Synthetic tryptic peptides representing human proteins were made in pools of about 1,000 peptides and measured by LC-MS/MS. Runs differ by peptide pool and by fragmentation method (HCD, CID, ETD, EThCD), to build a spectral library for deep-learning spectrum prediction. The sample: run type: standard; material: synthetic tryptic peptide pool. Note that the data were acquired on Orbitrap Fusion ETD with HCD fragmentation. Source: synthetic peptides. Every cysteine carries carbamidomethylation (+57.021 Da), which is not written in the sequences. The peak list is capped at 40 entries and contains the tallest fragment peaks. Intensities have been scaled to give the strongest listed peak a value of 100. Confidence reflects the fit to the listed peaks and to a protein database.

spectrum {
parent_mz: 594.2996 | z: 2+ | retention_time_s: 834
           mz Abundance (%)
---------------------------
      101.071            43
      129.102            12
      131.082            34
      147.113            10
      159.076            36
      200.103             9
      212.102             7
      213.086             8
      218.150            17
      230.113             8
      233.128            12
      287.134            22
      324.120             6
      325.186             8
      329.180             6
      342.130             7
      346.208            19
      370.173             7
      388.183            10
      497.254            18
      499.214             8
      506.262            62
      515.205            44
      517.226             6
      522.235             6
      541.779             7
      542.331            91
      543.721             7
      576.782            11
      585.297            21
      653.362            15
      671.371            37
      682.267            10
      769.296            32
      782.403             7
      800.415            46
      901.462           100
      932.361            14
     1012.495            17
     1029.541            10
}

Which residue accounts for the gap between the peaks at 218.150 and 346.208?
They sit 128.058 apart, and that matches glutamine (Q) (residue mass 128.059).

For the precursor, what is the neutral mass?
Neutral mass = 2 × (m/z − 1.00728) = 1186.585 Da.

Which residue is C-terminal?
Lysine (K).

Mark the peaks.
147.113,y1
218.150,y2
346.208,y3
542.331,y5
671.371,y6
800.415,y7
901.462,y8
159.076,b2
287.134,b3
388.183,b4
517.226,b5
129.102,y1-H2O
329.180,y3-NH3
653.362,y6-H2O
782.403,y7-H2O
1012.495,y9-NH3
506.262,y9-H2O²⁺
541.779,y10-H2O²⁺
370.173,b4-H2O
499.214,b5-H2O
131.082,a2
585.297,precursor-H2O²⁺
200.103,int(AQ)
212.102,int(QT-H2O)
230.113,int(QT)
325.186,int(PVQ)
101.071,imm. Q

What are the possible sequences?
SAQTEEPVQAK (99%)

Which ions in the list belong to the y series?
y1, y2, y3, y5, y6, y7 and y8.

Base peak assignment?
What appears at m/z 901.462 is y8, namely the last 8 residues (TEEPVQAK), charge 1+.